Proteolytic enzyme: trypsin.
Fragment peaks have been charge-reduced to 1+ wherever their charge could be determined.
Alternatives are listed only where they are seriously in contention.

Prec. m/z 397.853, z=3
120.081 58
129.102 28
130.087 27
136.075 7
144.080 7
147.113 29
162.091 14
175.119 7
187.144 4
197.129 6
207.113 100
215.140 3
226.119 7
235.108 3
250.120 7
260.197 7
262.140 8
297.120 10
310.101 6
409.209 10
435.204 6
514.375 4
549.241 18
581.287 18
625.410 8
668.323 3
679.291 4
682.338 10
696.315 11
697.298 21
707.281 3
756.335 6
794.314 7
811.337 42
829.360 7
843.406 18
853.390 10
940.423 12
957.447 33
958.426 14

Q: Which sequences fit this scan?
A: SFNYRDFDK (99%)

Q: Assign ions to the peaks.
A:
  120.081 Imm-F
  129.102 y1-H2O
  130.087 y1-NH3
  136.075 Imm-Y
  147.113 y1
  207.113 a2
  235.108 b2
  262.140 y2
  409.209 y3
  549.241 int NYRD
  581.287 int FNYR
  668.323 b5
  843.406 y6
  940.423 y7-NH3
  957.447 y7

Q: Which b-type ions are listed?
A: b2 and b5.